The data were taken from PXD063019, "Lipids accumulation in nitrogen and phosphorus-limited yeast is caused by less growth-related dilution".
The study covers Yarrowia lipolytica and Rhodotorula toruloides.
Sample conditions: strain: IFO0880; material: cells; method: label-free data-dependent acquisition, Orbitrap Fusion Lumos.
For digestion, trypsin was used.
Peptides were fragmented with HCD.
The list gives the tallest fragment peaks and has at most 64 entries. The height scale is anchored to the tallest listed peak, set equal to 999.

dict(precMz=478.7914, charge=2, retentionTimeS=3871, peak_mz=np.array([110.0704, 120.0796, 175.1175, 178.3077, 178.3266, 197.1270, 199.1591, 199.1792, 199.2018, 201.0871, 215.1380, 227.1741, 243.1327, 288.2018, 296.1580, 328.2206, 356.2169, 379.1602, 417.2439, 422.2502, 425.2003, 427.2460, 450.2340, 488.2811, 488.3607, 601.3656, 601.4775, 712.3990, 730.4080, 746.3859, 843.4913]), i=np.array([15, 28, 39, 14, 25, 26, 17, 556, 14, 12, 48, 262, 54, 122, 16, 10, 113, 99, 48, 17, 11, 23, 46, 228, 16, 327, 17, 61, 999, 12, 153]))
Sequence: LLEIAELR
Est. probability: 99%
Lower-ranked matches: n/a
Modifications: none | Elemental formula: C43H77N11O13 | Precursor error: -2.1 ppm | Explained intensity: 89% | Backbone bonds with an ion: 7 of 7 | Precursor neutral mass: 955.568 Da
Peak labels: 175.1175 = y1, 199.1792 = a2, 201.0871 = int(AE), 215.1380 = int(LE-CO), 227.1741 = b2, 243.1327 = int(LE), 288.2018 = y2, 328.2206 = a3, 356.2169 = b3, 417.2439 = y3, 422.2502 = y7^2, 488.2811 = y4, 601.3656 = y5, 712.3990 = y6-H2O, 730.4080 = y6, 843.4913 = y7